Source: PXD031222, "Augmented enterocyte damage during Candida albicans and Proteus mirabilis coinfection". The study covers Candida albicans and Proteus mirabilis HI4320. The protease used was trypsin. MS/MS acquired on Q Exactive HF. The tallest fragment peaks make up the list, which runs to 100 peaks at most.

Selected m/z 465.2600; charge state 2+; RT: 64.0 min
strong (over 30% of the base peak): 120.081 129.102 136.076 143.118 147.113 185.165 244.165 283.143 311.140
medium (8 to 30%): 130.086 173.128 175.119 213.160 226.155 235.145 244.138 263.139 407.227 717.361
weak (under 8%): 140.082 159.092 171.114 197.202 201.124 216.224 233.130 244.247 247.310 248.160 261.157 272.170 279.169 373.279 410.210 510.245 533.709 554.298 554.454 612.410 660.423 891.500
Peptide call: LVYFYPK, very high
Mods: none
Chemical formula: C49H68N8O10
Theoretical neutral mass: 928.5058 Da
Mass error: -0.4 ppm
Bond coverage: 5 of 6
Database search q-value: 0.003
Protein match: thioredoxin-dependent peroxiredoxin (bcp, B4EY80)
Protein positions: 34-40
Cleavage: one end was not made by the enzyme
What each peak is: 244.17: y2, 185.17: a2, 136.08: imm(Y), 120.08: imm(F), 129.10: y1-H2O, 283.14: internal-YF-CO, 147.11: y1, 311.14: internal-YF, 407.23: y3, 130.09: y1-NH3, 226.16: y2-H2O, 263.14: internal-VY, 213.16: b2, 717.36: y5, 235.15: internal-VY-CO, 410.21: internal-VYF, 554.30: y4